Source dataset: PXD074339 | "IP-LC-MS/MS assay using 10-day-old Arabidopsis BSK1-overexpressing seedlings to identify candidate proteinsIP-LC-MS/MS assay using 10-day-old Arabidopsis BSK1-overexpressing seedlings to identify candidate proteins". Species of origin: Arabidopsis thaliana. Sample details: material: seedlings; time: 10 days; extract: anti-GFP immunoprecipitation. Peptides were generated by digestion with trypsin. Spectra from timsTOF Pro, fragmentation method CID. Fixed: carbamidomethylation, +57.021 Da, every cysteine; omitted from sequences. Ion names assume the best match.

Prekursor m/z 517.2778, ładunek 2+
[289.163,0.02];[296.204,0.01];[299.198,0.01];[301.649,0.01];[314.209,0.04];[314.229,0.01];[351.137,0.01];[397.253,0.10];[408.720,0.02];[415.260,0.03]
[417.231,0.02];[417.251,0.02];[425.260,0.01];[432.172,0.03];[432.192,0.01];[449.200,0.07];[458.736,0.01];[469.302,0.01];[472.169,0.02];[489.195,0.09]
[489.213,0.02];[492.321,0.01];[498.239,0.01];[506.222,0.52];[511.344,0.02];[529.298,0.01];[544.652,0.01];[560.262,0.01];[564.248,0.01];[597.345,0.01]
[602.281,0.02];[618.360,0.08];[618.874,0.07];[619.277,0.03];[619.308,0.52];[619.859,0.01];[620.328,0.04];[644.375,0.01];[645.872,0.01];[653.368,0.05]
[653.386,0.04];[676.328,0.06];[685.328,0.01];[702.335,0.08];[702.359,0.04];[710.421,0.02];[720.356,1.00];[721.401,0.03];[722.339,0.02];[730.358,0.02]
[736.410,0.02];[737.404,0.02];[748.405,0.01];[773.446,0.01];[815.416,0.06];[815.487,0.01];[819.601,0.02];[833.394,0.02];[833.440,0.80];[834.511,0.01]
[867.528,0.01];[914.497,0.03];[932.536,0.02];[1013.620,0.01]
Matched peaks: 289.163 (y2), 449.200 (y3), 506.222 (y4), 619.308 (y5), 720.356 (y6), 833.440 (y7), 417.231 (y7(2+)), 314.209 (b3), 415.260 (b4), 432.172 (y3-17), 489.195 (y4-17), 602.281 (y5-17), 702.335 (y6-18), 914.497 (y8-18), 296.204 (b3-18), 397.253 (b4-18)
Possible peptides: {"TVITLGCNR": "confident"}
PTMs: only the fixed ones
Theoretical neutral mass: 1032.5386 Da
Share of listed intensity explained: 76%
Backbone bonds with an ion: 6 of 8
Measured neutral mass: 1032.541 Da
Order not fixed by the main ion series: T1-V2, N8-R9